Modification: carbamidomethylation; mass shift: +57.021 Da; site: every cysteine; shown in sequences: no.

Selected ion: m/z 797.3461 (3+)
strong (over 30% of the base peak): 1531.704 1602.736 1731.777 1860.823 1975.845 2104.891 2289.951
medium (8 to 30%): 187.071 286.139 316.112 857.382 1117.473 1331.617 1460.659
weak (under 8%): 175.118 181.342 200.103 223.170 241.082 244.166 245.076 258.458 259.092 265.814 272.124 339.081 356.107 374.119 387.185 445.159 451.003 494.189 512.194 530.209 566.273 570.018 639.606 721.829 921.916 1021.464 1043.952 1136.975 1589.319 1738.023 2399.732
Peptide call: VGEEDEEAAEAEAEAEEAERAR, firm
Calculated monoisotopic mass: 2389.0153 Da
Intensity explained: 82%
Cleavages seen: 11 of 21
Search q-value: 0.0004
Order not shown by the fragments: V1-G2, A11-E12, A13-A21
Interpreted peaks: 175.12 = y1, 187.07 = int. GE, 241.08 = int. EE-H2O, 245.08 = int. ED, 259.09 = int. EE, 272.12 = int. EAA, 286.14 = b3, 316.11 = int. GEE, 356.11 = int. EED-H2O, 374.12 = int. EED, 445.16 = int. DEEA, 512.19 = b5-H2O, 530.21 = b5, 566.27 = y10^2, 721.83 = y13-H2O^2, 857.38 = y16-H2O^2, 921.92 = y17-H2O^2, 1043.95 = y19-H2O^2, 1117.47 = y20^2, 1136.98 = y21-H2O^2, 1331.62 = y12, 1460.66 = y13, 1531.70 = y14, 1602.74 = y15, 1731.78 = y16, 1860.82 = y17, 1975.85 = y18, 2104.89 = y19

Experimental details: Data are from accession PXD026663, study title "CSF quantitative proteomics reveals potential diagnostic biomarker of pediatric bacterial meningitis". Biological source: Homo sapiens. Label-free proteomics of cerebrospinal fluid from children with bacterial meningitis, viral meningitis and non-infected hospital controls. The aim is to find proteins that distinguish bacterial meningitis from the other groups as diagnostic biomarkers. Sample details: material: cerebrospinal fluid. Enzymatic digestion was performed using trypsin. Instrument of acquisition: Q Exactive. Fragment peaks have been charge-reduced to 1+ wherever their charge could be determined.